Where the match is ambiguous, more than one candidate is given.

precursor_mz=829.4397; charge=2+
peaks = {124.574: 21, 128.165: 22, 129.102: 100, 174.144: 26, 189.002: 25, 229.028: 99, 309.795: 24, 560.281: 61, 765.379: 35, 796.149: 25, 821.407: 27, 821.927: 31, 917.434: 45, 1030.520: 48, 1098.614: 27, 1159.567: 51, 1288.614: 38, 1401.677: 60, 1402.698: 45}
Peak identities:
560.281 → y4
765.379 → y12 2+
917.434 → y7
1030.520 → y8
1098.614 → b9
1159.567 → y9
1288.614 → y10
1401.677 → y11
Candidate sequences:
- KKLEELELDEQQR | almost certain
Modifications: none; Elemental formula: C70H120N20O26; Calculated mass: 1656.8683 Da; Source protein: Dual specificity mitogen-activated protein kinase kinase 1 (MAP2K1, Q02750); Measured neutral mass: 1656.865 Da; Order not fixed by the main ion series: E7-D9, E10-R13

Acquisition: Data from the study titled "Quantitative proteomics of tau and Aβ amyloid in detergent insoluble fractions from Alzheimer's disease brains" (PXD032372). The sample material stems from Homo sapiens. Sample conditions: material: frontal cortex; clinical group: Alzheimer's disease. Proteolysis: Lys-N. These are HCD spectra acquired on Orbitrap Eclipse.